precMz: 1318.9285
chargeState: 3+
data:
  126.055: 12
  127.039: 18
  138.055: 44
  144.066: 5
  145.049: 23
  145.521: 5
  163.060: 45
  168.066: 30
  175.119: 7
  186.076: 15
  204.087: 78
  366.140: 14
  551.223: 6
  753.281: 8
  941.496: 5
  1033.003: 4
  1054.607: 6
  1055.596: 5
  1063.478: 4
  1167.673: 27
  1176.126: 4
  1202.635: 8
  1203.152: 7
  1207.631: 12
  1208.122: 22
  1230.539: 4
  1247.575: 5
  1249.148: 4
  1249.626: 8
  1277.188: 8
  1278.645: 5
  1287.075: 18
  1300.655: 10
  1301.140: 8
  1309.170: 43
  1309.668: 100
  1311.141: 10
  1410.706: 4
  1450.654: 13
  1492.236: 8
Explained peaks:
| m/z | ion |
|---|---|
| 175.119 | y1 |
| 551.223 | y4 |
| 753.281 | y6 |
| 1247.575 | y11 |
| 941.496 | b8 |
| 1054.607 | b9 |
| 1167.673 | b10 |
| 1230.539 | y11-NH3 |
| 138.055 | oxonium HexNAc fragment |
| 144.066 | oxonium HexNAc fragment |
| 168.066 | oxonium HexNAc-2H2O |
| 186.076 | oxonium HexNAc-H2O |
| 204.087 | oxonium HexNAc |
| 366.140 | oxonium HexHexNAc |
| 1207.631 | Y0^2 |
| 1309.170 | Y1^2 |
| 1410.706 | Y2^2 |
| 1309.668 | Y1^2 isotope |
Ranking:
* KIESINQQLLPLGN[Glycan:HexNAc2Hex7]ISDNM[Oxidation]DR (90%)
Elemental formula: C159H268N32O81S | Monoisotopic mass: 3953.7556 Da | Backbone bonds with an ion: 6 of 20 | Protein: Laminin subunit alpha-3 (LAMA3, Q16787) | Stretches of unproven order: K1-Q8, P11-I15, S16-D17, N18-D20

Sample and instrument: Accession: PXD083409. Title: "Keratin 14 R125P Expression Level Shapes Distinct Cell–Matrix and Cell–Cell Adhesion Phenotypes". The material is from Homo sapiens. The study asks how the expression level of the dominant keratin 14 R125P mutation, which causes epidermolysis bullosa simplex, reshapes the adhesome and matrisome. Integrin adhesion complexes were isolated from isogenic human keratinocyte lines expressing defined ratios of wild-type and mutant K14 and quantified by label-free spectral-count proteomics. Sample details: material: integrin adhesion complexes from keratinocytes; time: 72 h culture; extract: DTBP-crosslinked integrin adhesion complex isolation, in-gel trypsin digestion. Proteins were cut into peptides with trypsin. Instrument | Q Exactive HF.